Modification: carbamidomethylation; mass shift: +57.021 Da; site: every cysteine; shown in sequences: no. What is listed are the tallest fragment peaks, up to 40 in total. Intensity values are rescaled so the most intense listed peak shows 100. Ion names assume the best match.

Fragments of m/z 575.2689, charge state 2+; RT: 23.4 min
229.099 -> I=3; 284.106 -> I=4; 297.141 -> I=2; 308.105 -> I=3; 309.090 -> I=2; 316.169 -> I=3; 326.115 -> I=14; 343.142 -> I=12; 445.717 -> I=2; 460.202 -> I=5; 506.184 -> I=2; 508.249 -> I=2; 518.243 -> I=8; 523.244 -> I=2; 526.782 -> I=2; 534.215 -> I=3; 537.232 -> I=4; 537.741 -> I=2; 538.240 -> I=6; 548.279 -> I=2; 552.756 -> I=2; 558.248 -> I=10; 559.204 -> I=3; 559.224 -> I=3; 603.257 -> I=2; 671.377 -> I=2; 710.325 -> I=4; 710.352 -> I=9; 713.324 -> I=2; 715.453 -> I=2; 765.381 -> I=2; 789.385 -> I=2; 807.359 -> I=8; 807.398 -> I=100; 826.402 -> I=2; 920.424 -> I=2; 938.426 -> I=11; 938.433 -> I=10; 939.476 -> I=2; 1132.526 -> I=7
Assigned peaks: int(PM) 229.10 | b3-NH3 326.12 | b3 343.14 | y9^2 518.24 | int(PYSDA) 534.22 | b5 603.26 | y6 710.35 | y7-H2O 789.39 | y7 807.40 | y8-H2O 920.42 | y8 938.43
Sequences that fit:
1. NPMPYSDAVR (99%)
Mods: none | Calculated monoisotopic mass: 1148.5284 Da | Mass error: -4.5 ppm | Intensity explained: 62% | Backbone bonds with an ion: 5 of 9 | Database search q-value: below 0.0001 | Protein match: Feruloyl-CoA synthetase (CCNA_00395, A0A0H3C4G9) | Residues: 34-43 | Species: Caulobacter vibrioides | Neutral mass: 1148.523 Da | Stretches of unproven order: S6-R10

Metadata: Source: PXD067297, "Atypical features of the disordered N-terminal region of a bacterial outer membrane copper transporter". Organism of origin: Caulobacter vibrioides NA1000. Recorded for this sample: strain: NA1000; medium: PYE. The enzyme used for digestion was trypsin. Measured on timsTOF Pro.